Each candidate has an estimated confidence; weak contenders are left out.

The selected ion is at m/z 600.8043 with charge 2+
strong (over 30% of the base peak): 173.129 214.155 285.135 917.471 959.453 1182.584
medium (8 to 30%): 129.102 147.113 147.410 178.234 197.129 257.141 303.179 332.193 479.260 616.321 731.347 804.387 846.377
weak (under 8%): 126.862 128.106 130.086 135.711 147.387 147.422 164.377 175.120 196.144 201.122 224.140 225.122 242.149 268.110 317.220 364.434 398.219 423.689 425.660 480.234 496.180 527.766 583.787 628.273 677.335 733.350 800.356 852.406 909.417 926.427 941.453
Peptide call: QLLDDHFGQK, 99%
Modifications: none
Elemental formula: C53H81N15O17
Calculated mass: 1199.5935 Da
Precursor mass error: +0.5 ppm
Share of listed intensity explained: 36%
Backbone bonds with an ion: 8 of 9
Neutral mass: 1199.594 Da
Interpreted peaks: 147.113 = y1 | 332.193 = y3 | 479.260 = y4 | 616.321 = y5 | 731.347 = y6 | 846.377 = y7 | 423.689 = y7++ | 959.453 = y8 | 480.234 = y8++ | 242.149 = b2 | 926.427 = b8 | 129.102 = y1-H2O | 130.086 = y1-NH3 | 941.453 = y8-H2O | 527.766 = y9-H2O++ | 224.140 = b2-H2O | 225.122 = b2-NH3 | 909.417 = b8-NH3 | 214.155 = a2

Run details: Organisms in this study: Spodoptera frugiperda and Trichoplusia ni. Conditions of this sample: strain: High Five; material: cells; extract: tryptic peptides, high pH reversed-phase prefractionated; method: MaxQuant Andromeda peak list, HCD FTMS. Enzymatic digestion was performed using trypsin. These are deconvoluted peaks, so an ion of higher charge, the precursor included, can appear at its 1+ m/z.